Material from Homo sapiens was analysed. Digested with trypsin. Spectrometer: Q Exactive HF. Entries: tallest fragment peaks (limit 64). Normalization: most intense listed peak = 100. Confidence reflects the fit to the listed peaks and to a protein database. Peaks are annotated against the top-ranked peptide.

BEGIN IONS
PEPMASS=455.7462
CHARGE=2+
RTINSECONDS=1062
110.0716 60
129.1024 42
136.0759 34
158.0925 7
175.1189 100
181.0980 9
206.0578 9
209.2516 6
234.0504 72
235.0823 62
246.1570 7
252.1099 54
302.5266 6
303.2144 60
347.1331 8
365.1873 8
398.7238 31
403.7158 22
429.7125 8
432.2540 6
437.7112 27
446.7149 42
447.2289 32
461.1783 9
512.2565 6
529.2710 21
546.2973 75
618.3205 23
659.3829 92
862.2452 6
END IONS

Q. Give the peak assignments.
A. {"110.07": "imm H", "158.09": "y1-NH3", "175.12": "y1", "235.08": "b2-NH3", "252.11": "b2", "303.21": "y2", "365.19": "b3", "398.72": "y6^2", "432.25": "y3", "447.23": "precursor-NH3^2", "529.27": "y4-NH3", "546.30": "y4", "659.38": "y5"}

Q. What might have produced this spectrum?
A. NHLNEKR - 99%

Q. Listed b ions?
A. b2 and b3.

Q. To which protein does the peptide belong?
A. Required for meiotic nuclear division protein 1 homolog (RMND1, Q9NWS8), residues 418 to 424.

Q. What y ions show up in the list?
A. y1, y2, y3, y4, y5 and y6.